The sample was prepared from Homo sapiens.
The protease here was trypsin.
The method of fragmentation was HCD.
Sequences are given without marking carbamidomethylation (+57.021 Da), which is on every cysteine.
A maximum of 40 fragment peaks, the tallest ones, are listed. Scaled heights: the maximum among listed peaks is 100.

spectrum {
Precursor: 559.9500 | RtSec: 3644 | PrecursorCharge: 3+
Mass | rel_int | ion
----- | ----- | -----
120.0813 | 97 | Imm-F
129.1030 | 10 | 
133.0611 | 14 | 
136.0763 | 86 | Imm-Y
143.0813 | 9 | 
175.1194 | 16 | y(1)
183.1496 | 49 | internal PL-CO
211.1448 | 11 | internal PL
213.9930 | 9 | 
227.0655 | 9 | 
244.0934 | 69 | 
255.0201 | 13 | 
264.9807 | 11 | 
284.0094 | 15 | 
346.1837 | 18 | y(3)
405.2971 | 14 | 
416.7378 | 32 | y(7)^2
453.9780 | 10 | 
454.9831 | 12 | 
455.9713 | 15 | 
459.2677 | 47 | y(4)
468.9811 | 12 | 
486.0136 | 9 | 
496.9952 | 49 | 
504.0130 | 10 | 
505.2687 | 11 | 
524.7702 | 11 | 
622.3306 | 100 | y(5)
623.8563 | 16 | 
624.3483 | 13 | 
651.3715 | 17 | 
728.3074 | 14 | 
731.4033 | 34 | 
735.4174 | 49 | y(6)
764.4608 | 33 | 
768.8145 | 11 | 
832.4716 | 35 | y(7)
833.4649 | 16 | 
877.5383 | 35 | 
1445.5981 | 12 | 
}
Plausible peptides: {"YSN(deam)FVSFPLYLNGR": "moderate", "YSNFVSFPLYLNGR selected as M+1": "very weak"}